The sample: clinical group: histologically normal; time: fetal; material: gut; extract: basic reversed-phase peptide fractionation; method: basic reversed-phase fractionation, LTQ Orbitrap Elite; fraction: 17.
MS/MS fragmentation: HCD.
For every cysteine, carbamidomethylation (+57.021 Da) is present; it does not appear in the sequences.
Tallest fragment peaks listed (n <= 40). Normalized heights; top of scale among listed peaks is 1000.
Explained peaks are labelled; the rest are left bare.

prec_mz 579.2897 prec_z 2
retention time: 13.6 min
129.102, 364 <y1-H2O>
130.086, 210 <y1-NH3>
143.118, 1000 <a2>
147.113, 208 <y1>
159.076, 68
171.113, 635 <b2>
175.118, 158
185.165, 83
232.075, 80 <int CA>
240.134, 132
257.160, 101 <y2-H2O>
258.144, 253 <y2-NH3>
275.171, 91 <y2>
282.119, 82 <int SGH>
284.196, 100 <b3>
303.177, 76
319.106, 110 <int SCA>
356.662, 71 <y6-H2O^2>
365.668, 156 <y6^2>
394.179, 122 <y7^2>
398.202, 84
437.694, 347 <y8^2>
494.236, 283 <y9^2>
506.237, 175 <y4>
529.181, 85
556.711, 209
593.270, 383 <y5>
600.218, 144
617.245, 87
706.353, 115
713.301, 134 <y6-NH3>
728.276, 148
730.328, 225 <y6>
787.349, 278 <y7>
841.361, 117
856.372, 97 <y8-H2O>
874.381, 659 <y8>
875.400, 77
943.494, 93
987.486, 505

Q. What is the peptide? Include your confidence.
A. {"AVLSGHSCAQK": "99%"}